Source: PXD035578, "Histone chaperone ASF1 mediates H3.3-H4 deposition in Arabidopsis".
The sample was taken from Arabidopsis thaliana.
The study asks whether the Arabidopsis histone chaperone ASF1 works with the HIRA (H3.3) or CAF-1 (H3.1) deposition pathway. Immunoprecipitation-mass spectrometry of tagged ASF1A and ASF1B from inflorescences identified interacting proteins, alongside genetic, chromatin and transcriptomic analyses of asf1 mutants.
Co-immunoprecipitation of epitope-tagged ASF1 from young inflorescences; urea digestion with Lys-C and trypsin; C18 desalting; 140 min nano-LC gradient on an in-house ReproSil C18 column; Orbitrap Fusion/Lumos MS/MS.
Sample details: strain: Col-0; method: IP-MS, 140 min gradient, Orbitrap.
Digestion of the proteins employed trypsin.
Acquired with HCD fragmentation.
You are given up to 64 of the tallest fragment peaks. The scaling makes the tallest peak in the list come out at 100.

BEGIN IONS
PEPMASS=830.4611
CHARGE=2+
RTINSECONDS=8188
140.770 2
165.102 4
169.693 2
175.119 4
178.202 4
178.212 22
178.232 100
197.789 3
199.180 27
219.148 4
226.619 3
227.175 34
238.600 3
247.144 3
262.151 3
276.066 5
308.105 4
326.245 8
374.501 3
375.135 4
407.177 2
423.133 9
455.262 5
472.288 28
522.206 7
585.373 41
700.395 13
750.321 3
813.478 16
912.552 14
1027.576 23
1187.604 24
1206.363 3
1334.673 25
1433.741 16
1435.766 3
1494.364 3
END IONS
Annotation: 175.119 y1 +R, 262.151 y2 +S, 472.288 y4 +PI, 585.373 y5 +I, 700.395 y6 +D, 813.478 y7 +L, 912.552 y8 +V, 1027.576 y9 +D, 1187.604 y10 +C[Carbamidomethyl], 1334.673 y11 +F, 1433.741 y12 +V, 227.175 b2 +LI, 326.245 b3 +V, 455.262 y4-17, 199.180 a2, 219.148 int. VF-28, 247.144 int. VF, 276.066 int. C[Carbamidomethyl]D, 308.105 int. FC[Carbamidomethyl], 375.135 int. C[Carbamidomethyl]DV, 407.177 int. VFC[Carbamidomethyl], 423.133 int. FC[Carbamidomethyl]D
Peptide call: LIVFC[Carbamidomethyl]DVLDIPISR
Estimated confidence: very high, 99%
Molecular formula: C76H126N18O21S
Calculated monoisotopic mass: 1658.9066 Da
Mass error: +0.7 ppm
Cleavages seen: 11 of 13
Measured neutral mass: 1658.908 Da
Order not fixed by the main ion series: P11-I12